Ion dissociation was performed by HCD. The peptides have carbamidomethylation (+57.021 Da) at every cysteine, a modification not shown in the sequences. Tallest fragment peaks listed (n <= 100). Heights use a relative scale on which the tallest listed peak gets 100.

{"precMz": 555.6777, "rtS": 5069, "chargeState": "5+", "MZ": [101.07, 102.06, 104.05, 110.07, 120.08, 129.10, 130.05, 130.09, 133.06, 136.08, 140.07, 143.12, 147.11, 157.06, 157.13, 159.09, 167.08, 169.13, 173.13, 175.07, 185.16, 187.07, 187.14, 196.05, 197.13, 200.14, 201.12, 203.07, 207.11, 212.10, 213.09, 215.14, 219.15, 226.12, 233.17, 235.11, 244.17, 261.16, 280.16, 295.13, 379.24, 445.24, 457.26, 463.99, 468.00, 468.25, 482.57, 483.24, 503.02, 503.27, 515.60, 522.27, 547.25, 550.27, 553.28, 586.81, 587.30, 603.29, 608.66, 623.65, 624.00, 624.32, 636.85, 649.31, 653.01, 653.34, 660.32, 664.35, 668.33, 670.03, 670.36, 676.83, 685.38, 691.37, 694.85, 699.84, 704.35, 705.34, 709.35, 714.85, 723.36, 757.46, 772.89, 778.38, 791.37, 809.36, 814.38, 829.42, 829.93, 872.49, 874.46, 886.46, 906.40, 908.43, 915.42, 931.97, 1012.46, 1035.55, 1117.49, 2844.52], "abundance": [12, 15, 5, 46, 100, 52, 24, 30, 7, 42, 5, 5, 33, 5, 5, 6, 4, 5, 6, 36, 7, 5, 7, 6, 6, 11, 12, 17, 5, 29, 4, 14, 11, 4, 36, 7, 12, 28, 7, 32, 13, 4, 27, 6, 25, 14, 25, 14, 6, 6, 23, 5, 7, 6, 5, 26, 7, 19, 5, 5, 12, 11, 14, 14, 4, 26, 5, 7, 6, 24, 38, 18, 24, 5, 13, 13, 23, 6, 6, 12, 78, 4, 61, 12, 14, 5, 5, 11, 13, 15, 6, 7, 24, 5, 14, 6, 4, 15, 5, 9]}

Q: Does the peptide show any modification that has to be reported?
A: No, none to report.

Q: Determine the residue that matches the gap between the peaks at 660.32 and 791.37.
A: The gap equals 131.05 and corresponds to methionine (M), which has a residue mass of 131.04.

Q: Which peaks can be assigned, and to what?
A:
| m/z | ion |
|---|---|
| 101.07 | Imm-Q |
| 102.06 | Imm-E |
| 104.05 | Imm-M |
| 110.07 | Imm-H |
| 129.10 | y1-H2O |
| 130.09 | y1-NH3 |
| 136.08 | Imm-Y |
| 147.11 | y1 |
| 175.07 | a2 |
| 203.07 | b2 |
| 379.24 | y7++ |
| 482.57 | y13+++ |
| 515.60 | y14+++ |
| 547.25 | b5 |
| 586.81 | y10++ |
| 623.65 | y17+++ |
| 660.32 | b6 |
| 694.85 | y12++ |
| 714.85 | y13-NH3++ |
| 723.36 | y13++ |
| 757.46 | y7 |
| 772.89 | y14++ |
| 791.37 | b7 |
| 829.42 | y15++ |
| 829.93 | y15++ isotope |
| 872.49 | y8 |
| 886.46 | y16++ |
| 906.40 | b8 |
| 1035.55 | y9 |
| 1117.49 | b10 |

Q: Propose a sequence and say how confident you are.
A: DSTSRIMDPNIVGSEHYDVARGVQK
Probability: 99%

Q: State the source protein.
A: ATP synthase F(1) complex subunit beta, mitochondrial (ATP5F1B, P06576), residues 402 to 426.

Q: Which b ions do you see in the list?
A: b2, b5, b6, b7, b8 and b10.

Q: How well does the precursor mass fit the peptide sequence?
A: The computed m/z is 555.6763; the error is therefore +2.4 ppm.

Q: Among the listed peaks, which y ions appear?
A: y1, y7, y8, y9, y10, y12, y13, y14, y15, y16 and y17.